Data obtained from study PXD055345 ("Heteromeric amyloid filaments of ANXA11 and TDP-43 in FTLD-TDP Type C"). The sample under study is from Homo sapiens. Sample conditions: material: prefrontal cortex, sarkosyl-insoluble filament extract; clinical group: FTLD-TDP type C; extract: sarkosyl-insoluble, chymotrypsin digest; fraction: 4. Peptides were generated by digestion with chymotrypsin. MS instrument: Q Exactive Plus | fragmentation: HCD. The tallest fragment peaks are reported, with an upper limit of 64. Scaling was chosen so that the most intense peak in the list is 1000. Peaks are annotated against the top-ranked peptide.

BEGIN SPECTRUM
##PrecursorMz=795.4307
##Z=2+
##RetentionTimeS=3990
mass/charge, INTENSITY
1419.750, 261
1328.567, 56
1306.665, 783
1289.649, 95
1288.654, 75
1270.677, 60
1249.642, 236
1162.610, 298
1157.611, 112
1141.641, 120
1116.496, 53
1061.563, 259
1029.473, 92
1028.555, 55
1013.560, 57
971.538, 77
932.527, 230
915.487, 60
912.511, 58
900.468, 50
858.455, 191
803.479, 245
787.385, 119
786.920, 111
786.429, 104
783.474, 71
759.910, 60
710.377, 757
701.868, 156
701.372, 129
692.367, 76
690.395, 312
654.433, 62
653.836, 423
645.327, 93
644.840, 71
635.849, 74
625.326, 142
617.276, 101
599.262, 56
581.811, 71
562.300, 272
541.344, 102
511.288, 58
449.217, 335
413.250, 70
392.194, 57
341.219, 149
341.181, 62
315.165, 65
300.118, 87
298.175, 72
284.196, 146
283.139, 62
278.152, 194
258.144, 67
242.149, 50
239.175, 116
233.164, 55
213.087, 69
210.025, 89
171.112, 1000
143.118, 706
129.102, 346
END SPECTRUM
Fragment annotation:
278.152 y(2)
392.194 y(3)
449.217 y(4)
562.300 y(5)
690.395 y(6)
803.479 y(7)
932.527 y(8)
1061.563 y(9)
1162.610 y(10)
581.811 y(10)^2+
1249.642 y(11)
625.326 y(11)^2+
1306.665 y(12)
653.836 y(12)^2+
1419.750 y(13)
710.377 y(13)^2+
759.910 y(14)^2+
171.112 b(2)
284.196 b(3)
341.219 b(4)
787.385 b(8)
900.468 b(9)
1028.555 b(10)
1141.641 b(11)
915.487 y(8)-NH3
1288.654 y(12)-H2O
1289.649 y(12)-NH3
645.327 y(12)-NH3^2+
701.372 y(13)-H2O^2+
701.868 y(13)-NH3^2+
511.288 b(6)-H2O
143.118 a(2)
786.429 precursor-H2O^2+
786.920 precursor-NH3^2+
258.144 int IGS
413.250 int KIGN
Best candidate: AVIGSTEELKIGNKM
Estimated probability: 99%
Theoretical neutral mass: 1588.8494 Da
Intensity explained: 77%
Bond coverage: 13 of 14
Organism: Homo sapiens
Precursor neutral mass: 1588.847 Da
Order not fixed by the main ion series: K14-M15